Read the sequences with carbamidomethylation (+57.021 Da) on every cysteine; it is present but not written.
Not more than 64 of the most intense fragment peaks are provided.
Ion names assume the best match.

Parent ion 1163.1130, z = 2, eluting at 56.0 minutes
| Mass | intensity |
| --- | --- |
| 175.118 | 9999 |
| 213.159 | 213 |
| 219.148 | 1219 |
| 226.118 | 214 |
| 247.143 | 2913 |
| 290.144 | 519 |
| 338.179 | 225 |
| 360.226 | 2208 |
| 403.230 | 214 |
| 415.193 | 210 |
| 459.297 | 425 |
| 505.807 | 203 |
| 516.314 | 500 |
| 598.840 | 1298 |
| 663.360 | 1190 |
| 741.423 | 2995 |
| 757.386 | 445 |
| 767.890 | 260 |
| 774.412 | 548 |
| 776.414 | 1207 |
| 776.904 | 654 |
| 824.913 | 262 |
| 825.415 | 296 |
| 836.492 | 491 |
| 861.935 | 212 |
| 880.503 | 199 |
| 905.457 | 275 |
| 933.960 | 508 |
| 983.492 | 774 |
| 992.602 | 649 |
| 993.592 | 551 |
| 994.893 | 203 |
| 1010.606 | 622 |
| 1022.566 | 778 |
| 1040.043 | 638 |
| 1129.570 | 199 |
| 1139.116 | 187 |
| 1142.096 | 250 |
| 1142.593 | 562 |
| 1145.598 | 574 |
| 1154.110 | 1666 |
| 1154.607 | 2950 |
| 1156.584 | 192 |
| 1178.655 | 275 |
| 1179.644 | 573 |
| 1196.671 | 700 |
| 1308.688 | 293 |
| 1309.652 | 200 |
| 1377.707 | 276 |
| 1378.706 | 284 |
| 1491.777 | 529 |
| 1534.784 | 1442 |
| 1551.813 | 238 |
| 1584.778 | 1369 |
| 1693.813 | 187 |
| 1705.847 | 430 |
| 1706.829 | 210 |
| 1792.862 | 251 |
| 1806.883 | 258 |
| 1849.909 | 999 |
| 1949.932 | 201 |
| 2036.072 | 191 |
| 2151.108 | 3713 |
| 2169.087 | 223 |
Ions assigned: y(1) = 175.118 | int. VL = 213.159 | a(2) = 219.148 | int. PQ = 226.118 | b(2) = 247.143 | y(2) = 290.144 | b(3) = 360.226 | y(3) = 403.230 | b(4) = 459.297 | b(5) = 516.314 | y(10)²⁺ = 598.840 | y(11)²⁺ = 663.360 | y(6) = 741.423 | b(8)-NH3 = 757.386 | y(13)-NH3²⁺ = 767.890 | b(8) = 774.412 | y(13)²⁺ = 776.414 | y(14)-NH3²⁺ = 824.913 | y(14)-NH3²⁺ iso1 = 825.415 | y(15)²⁺ = 861.935 | y(7)-NH3 = 880.503 | b(17)²⁺ = 905.457 | y(17)²⁺ = 933.960 | y(18)²⁺ = 983.492 | y(8)-H2O = 992.602 | y(8)-NH3 = 993.592 | y(8) = 1010.606 | y(19)²⁺ = 1040.043 | precursor-H2O²⁺ = 1154.110 | precursor-NH3²⁺ = 1154.607 | y(10)-H2O = 1178.655 | y(10)-NH3 = 1179.644 | y(10) = 1196.671 | y(11)-NH3 = 1308.688 | y(13)-NH3 = 1534.784 | y(13) = 1551.813 | b(15) = 1584.778 | y(15)-NH3 = 1705.847 | b(17)-NH3 = 1792.862 | y(17)-NH3 = 1849.909 | b(19) = 2036.072 | b(20) = 2151.108
Peptide matches:
1) FVLVGSGNPEEGELRPQLLDR - very strong
Modified residues: none; Share of listed intensity explained: 87%; Protein match: Mg-protoporphyrin IX chelatase (chlI, A0A6B9XTZ5); Location: 188-208; Residues the ladder does not order: F1-V2, G7-N8, P9-E10, G12-E13, L14-R15, P16-Q17

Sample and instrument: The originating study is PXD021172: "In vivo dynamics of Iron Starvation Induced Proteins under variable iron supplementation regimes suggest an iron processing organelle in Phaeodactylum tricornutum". Sample: Phaeodactylum tricornutum. Protein cleavage by trypsin. Acquired on Q Exactive Plus.